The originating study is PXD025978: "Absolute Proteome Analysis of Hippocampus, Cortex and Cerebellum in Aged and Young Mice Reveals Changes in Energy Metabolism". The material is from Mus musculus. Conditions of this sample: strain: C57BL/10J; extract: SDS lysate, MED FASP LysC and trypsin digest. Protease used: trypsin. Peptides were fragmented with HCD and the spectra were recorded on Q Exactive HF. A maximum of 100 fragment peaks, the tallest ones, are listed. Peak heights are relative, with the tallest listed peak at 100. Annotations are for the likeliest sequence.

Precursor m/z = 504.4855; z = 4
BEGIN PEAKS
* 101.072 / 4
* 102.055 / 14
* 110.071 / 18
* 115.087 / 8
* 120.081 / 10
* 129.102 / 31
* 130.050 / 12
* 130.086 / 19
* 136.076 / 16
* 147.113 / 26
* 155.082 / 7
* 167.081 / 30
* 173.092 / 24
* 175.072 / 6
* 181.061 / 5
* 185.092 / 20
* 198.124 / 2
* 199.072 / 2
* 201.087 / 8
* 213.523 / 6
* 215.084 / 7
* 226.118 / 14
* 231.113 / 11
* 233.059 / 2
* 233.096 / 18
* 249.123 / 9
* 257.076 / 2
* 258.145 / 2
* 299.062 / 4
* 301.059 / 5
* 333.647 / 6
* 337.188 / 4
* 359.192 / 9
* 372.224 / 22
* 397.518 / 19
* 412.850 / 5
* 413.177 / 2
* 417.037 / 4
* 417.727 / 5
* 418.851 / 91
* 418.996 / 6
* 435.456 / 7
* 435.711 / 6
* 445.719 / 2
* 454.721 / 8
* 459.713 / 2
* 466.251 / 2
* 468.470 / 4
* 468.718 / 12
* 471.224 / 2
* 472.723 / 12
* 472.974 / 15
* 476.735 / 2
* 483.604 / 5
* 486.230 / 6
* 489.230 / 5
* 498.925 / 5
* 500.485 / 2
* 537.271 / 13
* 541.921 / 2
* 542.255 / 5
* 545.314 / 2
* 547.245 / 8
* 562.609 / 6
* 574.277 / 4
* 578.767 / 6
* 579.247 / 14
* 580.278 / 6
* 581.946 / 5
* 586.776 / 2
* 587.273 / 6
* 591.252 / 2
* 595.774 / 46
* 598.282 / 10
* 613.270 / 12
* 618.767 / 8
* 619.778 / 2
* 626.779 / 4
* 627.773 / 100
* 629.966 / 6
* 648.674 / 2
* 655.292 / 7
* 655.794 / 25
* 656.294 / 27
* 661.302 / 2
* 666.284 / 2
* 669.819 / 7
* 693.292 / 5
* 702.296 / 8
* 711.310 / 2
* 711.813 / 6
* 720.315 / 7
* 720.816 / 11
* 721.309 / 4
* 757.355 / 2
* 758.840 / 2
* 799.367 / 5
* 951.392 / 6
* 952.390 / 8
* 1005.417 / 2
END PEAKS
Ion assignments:
147.113 → y_1
545.314 → y_4
337.188 → y_5^2
537.271 → y_9^2
757.355 → y_13^2
580.278 → y_15^3
435.456 → y_15^4
129.102 → y_1-H2O
130.086 → y_1-NH3
102.055 → a_1
249.123 → a_2
101.072 → imm. Q
110.071 → imm. H
120.081 → imm. F
435.711 → y_15^4 M+1
Leading candidate: EFPQTHSDPSSEQQNRK
Certainty: 90%
Mods: none; Backbone bonds with an ion: 6 of 16; Species: Mus musculus; Order not shown by the fragments: E1-F2, P3-Q4, T5-D8, P9-E12, Q14-R16